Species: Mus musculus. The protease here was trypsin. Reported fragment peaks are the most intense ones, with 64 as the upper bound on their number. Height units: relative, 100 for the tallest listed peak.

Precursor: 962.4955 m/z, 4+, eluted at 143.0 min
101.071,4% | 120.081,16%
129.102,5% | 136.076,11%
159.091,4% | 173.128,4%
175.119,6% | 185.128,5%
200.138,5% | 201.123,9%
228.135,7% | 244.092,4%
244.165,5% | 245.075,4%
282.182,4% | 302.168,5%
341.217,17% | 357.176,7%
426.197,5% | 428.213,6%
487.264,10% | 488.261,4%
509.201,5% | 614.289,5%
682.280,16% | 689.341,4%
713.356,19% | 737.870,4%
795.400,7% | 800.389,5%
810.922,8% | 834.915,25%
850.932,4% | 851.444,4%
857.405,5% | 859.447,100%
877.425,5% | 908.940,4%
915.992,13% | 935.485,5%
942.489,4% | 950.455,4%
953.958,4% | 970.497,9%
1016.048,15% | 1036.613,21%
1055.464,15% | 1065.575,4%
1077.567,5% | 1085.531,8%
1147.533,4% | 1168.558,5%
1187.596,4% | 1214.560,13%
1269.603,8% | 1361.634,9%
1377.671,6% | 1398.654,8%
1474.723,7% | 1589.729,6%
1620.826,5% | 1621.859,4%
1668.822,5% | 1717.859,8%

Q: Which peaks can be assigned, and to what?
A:
244.165  y2 +PK
341.217  y3 +P
1036.613  y9
1620.826  y14
810.922  y14(2+)
859.447  y15(2+) +P
915.992  y16(2+) +L
1016.048  y18(2+) +TV
1065.575  y19(2+) +V
614.289  b5
713.356  b6 +V
357.176  b6(2+)
800.389  b7 +S
857.405  b8 +G
970.497  b9 +I
1085.531  b10 +D
1214.560  b11 +E
1361.634  b12 +F
1474.723  b13 +L
737.870  b13(2+)
1589.729  b14 +D
908.940  b16(2+) +QV
129.102  y1-18
850.932  y15-17(2+)
950.455  b17-18(2+)
173.128  int(VT-28)
200.138  int(QV-28)
201.123  int(VT)
228.135  int(QV)
244.092  int(DQ)
245.075  int(DE)
682.280  int(PPGEWD)
101.071  immonium Q
120.081  immonium F
159.091  immonium W

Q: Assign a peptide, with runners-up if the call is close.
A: DRNDLVSGIDEFLDQVTVLPPGEWDPSIRIEPPK, probability 0.99

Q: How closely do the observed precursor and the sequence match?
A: Since the calculated m/z is 962.4942, the error works out to +1.4 ppm.